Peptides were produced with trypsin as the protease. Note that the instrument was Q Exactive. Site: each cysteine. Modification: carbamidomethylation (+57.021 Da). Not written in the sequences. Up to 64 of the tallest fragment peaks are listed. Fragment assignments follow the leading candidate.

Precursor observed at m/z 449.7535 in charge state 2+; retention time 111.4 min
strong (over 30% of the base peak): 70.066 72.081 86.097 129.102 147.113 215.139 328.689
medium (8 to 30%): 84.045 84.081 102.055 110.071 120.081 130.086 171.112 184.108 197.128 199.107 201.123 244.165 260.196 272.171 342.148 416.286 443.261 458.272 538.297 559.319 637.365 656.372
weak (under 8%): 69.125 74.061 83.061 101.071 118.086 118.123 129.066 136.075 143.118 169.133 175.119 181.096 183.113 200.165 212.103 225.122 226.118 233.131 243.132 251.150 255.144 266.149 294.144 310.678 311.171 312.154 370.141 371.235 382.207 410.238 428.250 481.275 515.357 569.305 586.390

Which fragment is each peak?
70.066 (Imm-P); 72.081 (Imm-V); 74.061 (Imm-T); 84.045 (Imm-E-H2O); 86.097 (Imm-L/I); 102.055 (a1); 169.133 (int VP-CO); 171.112 (int PT-CO); 175.119 (y1); 181.096 (int PT-H2O); 197.128 (int VP); 199.107 (int PT); 215.139 (a2); 225.122 (b2-H2O); 243.132 (b2); 255.144 (y2-NH3); 272.171 (y2); 328.689 (y6^2); 371.235 (y3); 458.272 (y4); 559.319 (y5); 656.372 (y6)

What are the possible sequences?
  ELPTSVPR (near certain, 99%)